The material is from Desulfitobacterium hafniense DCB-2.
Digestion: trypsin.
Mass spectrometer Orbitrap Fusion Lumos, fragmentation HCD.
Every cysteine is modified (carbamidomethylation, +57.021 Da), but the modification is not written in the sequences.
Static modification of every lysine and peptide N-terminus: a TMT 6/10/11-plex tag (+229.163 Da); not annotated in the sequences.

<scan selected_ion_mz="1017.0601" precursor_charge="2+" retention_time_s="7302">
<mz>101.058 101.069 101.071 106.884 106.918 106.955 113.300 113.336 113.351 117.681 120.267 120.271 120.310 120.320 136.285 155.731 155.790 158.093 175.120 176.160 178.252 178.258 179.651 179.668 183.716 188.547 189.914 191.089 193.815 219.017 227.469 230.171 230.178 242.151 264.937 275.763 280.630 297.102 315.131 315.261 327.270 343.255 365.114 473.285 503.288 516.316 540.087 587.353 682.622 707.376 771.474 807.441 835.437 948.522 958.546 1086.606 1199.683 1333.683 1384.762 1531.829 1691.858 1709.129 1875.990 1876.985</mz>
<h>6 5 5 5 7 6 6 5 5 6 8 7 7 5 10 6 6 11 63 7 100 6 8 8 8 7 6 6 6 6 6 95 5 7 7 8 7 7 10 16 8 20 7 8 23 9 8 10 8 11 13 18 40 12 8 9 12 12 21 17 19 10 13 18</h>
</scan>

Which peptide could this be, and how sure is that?
ICFGQLQGEAIALLDR
Estimated probability: 99%
Also possible: none found

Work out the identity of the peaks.
101.071: immonium Q
158.093: y1-NH3
175.120: y1
230.171: whole tag
315.131: internal QGE
315.261: a1
343.255: b1
503.288: b2
516.316: y4
587.353: y5
707.376: b4
771.474: y7
807.441: a5
835.437: b5
948.522: b6
1333.683: b10

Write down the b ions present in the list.
b1, b2, b4, b5, b6 and b10.